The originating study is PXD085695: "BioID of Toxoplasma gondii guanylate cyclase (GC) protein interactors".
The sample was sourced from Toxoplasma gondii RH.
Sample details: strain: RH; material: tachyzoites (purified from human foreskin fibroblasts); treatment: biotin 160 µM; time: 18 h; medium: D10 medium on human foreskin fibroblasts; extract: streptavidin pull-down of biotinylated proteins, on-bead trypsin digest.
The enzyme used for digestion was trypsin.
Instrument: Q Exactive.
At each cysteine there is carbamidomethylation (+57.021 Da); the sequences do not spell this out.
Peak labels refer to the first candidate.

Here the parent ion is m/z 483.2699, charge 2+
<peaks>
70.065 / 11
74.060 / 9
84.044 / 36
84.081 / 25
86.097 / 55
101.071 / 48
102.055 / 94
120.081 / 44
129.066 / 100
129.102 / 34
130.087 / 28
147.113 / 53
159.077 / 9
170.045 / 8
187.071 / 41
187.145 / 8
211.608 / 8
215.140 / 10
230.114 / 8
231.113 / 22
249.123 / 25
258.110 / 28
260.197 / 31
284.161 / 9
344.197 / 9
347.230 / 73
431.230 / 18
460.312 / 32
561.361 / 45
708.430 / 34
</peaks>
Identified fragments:
147.113	y1 +K
260.197	y2 +L
347.230	y3 +S
460.312	y4 +L
561.361	y5 +T
708.430	y6 +F
129.066	b2 +AG
258.110	b3 +E
129.102	y1-18
130.087	y1-17
101.071	a2
230.114	a3
159.077	internal GE-28
187.071	internal GE
187.145	internal TL-28
215.140	internal TL
231.113	internal FT-18
249.123	internal FT
74.060	T immonium
84.044	E-18 immonium
84.081	K-17 immonium
86.097	L/I immonium
102.055	E immonium
120.081	F immonium
First choice: AGEFTLSLK
Confidence: firm, 99%
Not ruled out: nothing close
Precursor error: +2.4 ppm
Intensity explained: 93%
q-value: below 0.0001
Taxon: Toxoplasma gondii
Precursor neutral mass: 964.525 Da